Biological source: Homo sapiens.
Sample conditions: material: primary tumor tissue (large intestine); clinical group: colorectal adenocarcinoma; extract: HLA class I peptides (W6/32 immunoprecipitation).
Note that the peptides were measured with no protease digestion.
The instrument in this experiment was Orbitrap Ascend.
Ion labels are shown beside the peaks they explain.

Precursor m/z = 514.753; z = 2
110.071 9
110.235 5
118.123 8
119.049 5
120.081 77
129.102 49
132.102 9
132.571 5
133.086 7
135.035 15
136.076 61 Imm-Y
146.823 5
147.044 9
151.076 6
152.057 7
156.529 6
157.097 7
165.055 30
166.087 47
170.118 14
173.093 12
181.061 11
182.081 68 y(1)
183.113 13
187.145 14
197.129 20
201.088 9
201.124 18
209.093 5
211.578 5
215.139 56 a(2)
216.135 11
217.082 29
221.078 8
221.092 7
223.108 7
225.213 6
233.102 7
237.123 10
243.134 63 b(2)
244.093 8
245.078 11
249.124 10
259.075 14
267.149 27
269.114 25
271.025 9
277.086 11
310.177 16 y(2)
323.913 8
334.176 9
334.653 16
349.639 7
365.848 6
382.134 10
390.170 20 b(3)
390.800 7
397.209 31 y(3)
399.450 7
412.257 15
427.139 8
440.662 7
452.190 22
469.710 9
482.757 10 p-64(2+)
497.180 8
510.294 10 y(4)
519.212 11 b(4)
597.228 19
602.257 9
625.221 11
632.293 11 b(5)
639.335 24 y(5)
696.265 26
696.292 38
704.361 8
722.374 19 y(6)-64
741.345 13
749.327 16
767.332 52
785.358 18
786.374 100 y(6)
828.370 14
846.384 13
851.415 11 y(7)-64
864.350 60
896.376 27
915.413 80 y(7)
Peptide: IEM(+15.99)ELSKY (prob. 0.99)
Modified residues: oxidation on M3
Formula: C45H73N9O16S
Matched intensity: 35%
Backbone bonds with an ion: 7 of 7
From protein: T-complex protein 1 subunit eta (CCT7, Q99832)
Protein positions: 412-419
Protein's organism: Homo sapiens
Observed mass: 1027.491 Da
Order not shown by the fragments: none
Likely interfering peptide: DENEHAPAF (2+), giving y(1) at 166.087, y(2) at 237.123, b(2) at 245.078, y(3) at 334.176, b(5) at 625.221, y(7) at 785.358, b(8) at 864.350